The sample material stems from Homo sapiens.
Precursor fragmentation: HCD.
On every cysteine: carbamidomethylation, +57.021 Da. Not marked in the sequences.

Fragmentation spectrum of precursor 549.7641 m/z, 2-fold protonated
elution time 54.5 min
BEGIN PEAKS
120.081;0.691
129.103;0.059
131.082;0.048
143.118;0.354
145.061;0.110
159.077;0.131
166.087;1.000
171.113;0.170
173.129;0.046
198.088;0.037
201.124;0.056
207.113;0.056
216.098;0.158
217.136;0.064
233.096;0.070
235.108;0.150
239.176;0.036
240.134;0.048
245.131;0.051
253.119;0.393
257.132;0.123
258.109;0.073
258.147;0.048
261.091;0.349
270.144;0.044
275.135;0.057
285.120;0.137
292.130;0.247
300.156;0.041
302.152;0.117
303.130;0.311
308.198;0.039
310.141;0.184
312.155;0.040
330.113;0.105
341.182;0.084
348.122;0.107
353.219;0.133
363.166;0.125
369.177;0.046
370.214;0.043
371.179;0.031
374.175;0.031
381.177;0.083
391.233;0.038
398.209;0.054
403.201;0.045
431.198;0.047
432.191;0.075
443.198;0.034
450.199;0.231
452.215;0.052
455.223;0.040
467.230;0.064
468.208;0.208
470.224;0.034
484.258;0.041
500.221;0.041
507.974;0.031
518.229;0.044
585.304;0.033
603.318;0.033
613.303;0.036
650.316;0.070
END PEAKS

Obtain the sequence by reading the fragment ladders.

Precursor (2+) at m/z 549.7641: neutral mass 1097.514 Da.

y series, read from the C-terminus, starting from water plus a proton (19.018):
y1 166.087: +147.069 = F
y2 253.119: +87.032 = S
y3 310.141: +57.022 = G
y4 381.177: +71.036 = A
y5 468.208: +87.031 = S
Final y -> MH+: 630.31 = residues not identified by this step

b series, reading in from the N-terminus, initial value a proton (1.007):
b2 171.113: +170.106 = a gap consistent with A + V, or G + L/I
b3 302.152: +131.039 = M
b4 431.198: +129.046 = E
b5 518.229: +87.031 = S

Joining the ladders at b 518.229 and y 468.208: 113.09 = L/I

Putting the steps together: [170.106]MESLSAGSF. This is not a full sequence. Leu and Ile weigh the same, so both are written L.

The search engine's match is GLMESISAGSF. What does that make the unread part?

GL accounts for the 170.106 gap (calc. 170.106).
Whole peptide: calculated 1097.506 Da, measured 1097.514.

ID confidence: confident
Peak annotations: F immonium 120.081, int SA-CO 131.082, a_2 143.118, int GS 145.061, int SA 159.077, y_1 166.087, b_2 171.113, int SI-CO 173.129, int SAG-H2O 198.088, int SI 201.124, int SAG 216.098, int LM-CO 217.136, int ME-CO 233.096, y_2-H2O 235.108, int LM 245.131, y_2 253.119, int ME 261.091, y_3-H2O 292.130, b_3 302.152, int SAGS 303.130, y_3 310.141, int MES-H2O 330.113, int MES 348.122, y_4-H2O 363.166, int LME 374.175, y_4 381.177, a_4 403.201, b_4 431.198, y_5-H2O 450.199, y_5 468.208, b_5-H2O 500.221, b_5 518.229, b_6-H2O 613.303, y_7-H2O 650.316